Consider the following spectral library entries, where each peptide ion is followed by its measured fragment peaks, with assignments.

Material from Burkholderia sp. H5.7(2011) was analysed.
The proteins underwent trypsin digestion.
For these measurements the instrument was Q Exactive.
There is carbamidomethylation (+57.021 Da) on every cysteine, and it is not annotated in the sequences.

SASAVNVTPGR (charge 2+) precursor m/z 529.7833
84.045/4
84.081/12
86.097/42
101.072/5
110.072/3
115.087/4
129.102/25
131.082/32 <a2>
136.075/6
143.117/4
147.113/6
159.077/32 <b2>
175.119/29 <y1>
189.088/3
201.123/5 <int(VT)>
208.105/19
212.104/3
214.119/6 <int(VN)>
217.082/4
228.099/23 <b3-H2O>
244.093/4
246.109/11 <b3>
246.157/14
258.145/5 <int(SAV)>
261.154/3
271.141/4
299.134/34 <b4-H2O>
303.678/10
312.159/14
317.145/16 <b4>
322.162/14
326.181/4
329.154/4
329.192/26 <y3>
343.208/32
393.732/6
416.209/4 <b5>
416.266/4
430.242/41 <y4>
475.230/4
520.788/5
521.284/12
603.286/4
626.323/5 <y6-NH3>
643.348/100 <y6>
644.342/4
657.356/11
715.453/5
730.345/13
742.421/48 <y7>
802.417/4
813.459/16 <y8>
843.441/4
900.482/18 <y9>
Certainty: confident

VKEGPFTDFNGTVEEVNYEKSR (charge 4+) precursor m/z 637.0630
175.120/56 <y1>
185.165/50
187.144/21
199.181/32
201.123/53
213.160/26
228.172/20 <b2>
229.119/30
235.108/29
240.136/28
314.182/21
328.189/51
374.204/21
390.246/21 <y3>
446.280/29
461.251/74
519.293/29 <y4>
568.275/37 <b10++>
574.332/63
577.283/69 <y9++>
601.851/25
611.280/25
616.383/70
626.812/57 <y10++>
631.001/26
677.336/20 <y11++>
682.345/27 <y5>
687.419/63
691.361/40
705.845/47 <y12++>
712.329/23
729.471/32
732.390/23
733.376/20
754.358/31 <y13-NH3++>
762.406/54
762.867/21 <y13++>
763.375/38 <y13++ M+1>
777.389/39
783.361/30
796.395/85 <y6>
800.502/100
819.404/23
820.409/33
830.513/47
833.438/85
834.429/39
874.431/48 <b8>
875.422/21 <b16++>
895.463/58 <y7>
899.573/56
900.564/21
906.442/21
907.445/36
931.566/67
973.479/41
1021.523/22
1024.509/56 <y8>
1046.535/49
1059.615/41
1061.551/57
1136.543/34
1153.555/71 <y9>
1252.602/20 <y10>
Certainty: confident

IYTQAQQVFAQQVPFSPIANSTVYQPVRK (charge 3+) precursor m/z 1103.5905
230.114/14 <int(TQ)>
249.160/31 <a2>
257.125/12 <int(QQ)>
277.156/23 <b2>
301.151/10 <int(TQA)>
328.161/21 <int(QAQ)>
332.161/13 <int(PFS)>
339.167/5
347.172/9 <int(FAQ)>
378.203/8 <b3>
427.232/5 <int(AQQV)>
429.212/10 <int(TQAQ)>
464.215/11 <int(YTQA)>
475.230/13 <int(FAQQ)>
499.337/40 <y4>
506.263/5 <b4>
557.272/11
574.295/20
577.301/9 <b5>
627.397/15 <y5>
631.847/8 <y11++>
673.376/6
685.331/5
687.340/9 <b6-H2O>
702.355/9
705.355/13 <b6>
736.916/35 <y13++>
780.433/23 <y14++>
784.394/5
790.459/23 <y6>
801.420/5
833.416/13 <b7>
889.523/11 <y7>
893.485/5 <y16-H2O++>
893.984/9 <y16-NH3++>
902.492/100 <y16++>
932.482/19 <b8>
952.039/15 <y17++>
952.518/15
990.571/10 <y8>
1000.522/5
1071.574/5 <y19-NH3++>
1077.597/13 <y9>
1079.545/9 <b9>
1080.569/9
1115.597/13 <y20++>
1189.143/21 <y21++>
1191.649/19 <y10>
1238.658/13 <y22++>
1262.692/23 <y11>
1294.666/5
1302.716/7 <y23++>
1303.186/11
1366.709/11 <y24++>
1402.246/10 <y25++>
1472.832/49 <y13>
1516.801/5 <y27++>
1517.776/5
1559.841/11 <y14>
1706.916/9 <y15>
1786.960/5 <y16-NH3>
1803.990/100 <y16>
1804.972/73
1903.110/6
Certainty: confident